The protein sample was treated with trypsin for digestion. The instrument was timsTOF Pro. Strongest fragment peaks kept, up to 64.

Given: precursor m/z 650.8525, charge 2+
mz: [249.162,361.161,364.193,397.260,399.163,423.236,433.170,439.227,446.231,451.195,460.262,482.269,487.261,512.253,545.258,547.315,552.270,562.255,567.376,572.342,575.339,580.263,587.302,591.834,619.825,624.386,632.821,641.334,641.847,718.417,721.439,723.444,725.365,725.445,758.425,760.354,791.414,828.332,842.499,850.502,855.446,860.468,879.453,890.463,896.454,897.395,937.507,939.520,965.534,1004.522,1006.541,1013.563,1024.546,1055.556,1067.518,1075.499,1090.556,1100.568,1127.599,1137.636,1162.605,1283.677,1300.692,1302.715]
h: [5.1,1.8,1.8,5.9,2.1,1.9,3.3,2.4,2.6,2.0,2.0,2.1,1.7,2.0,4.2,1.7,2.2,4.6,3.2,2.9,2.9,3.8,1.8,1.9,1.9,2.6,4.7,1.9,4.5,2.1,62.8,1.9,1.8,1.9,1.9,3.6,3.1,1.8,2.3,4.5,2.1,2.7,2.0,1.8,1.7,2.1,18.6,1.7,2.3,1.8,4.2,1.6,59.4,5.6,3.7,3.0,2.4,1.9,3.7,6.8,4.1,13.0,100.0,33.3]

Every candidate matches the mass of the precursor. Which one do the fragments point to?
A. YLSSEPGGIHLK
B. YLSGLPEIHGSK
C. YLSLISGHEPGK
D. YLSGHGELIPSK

Option: A; peptide: YLSSEPGGIHLK. Matching the b and y ions to the spectrum gives 8 for A, 4 for B, 4 for C and 4 for D.

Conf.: almost certain
Annotation: 397.26 (y3) | 624.39 (y6) | 721.44 (y7) | 937.51 (y9) | 1024.55 (y10) | 1137.64 (y11) | 364.19 (b3) | 580.26 (b5) | 460.26 (y9-H2O++) | 1006.54 (y10-H2O) | 562.26 (b5-H2O) | 512.25 (b10-H2O++) | 249.16 (a2) | 552.27 (a5) | 641.85 (precursor-H2O++) | 1300.69 (precursor)